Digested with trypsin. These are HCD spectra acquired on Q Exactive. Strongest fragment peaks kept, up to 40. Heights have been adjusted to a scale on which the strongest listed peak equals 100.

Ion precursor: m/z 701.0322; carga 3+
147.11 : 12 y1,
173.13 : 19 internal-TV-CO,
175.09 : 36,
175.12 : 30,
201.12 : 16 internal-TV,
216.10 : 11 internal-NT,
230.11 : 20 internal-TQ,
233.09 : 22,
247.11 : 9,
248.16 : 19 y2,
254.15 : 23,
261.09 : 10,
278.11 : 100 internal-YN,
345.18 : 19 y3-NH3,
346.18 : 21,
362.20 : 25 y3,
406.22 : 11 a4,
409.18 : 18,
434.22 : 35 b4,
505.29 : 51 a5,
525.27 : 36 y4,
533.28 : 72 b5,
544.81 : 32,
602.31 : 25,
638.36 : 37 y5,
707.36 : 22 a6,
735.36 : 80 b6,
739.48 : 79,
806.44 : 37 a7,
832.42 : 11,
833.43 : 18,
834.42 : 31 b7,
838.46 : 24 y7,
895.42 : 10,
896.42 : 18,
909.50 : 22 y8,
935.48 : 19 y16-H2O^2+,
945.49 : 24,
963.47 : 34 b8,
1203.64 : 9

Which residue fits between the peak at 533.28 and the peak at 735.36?
That is a gap of 202.08, so it matches tryptophan (W) with oxidation (residue mass 202.07).

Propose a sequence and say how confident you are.
RGGYVW[Oxidation]VETQATVIYNTK (0.90)

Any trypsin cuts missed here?
n = 1; after R1.

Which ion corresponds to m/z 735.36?
At m/z 735.36 the ion is b6, which denotes the first 6 residues (RGGYVW), charge 1+.

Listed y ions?
y1, y2, y3, y4, y5, y7 and y8.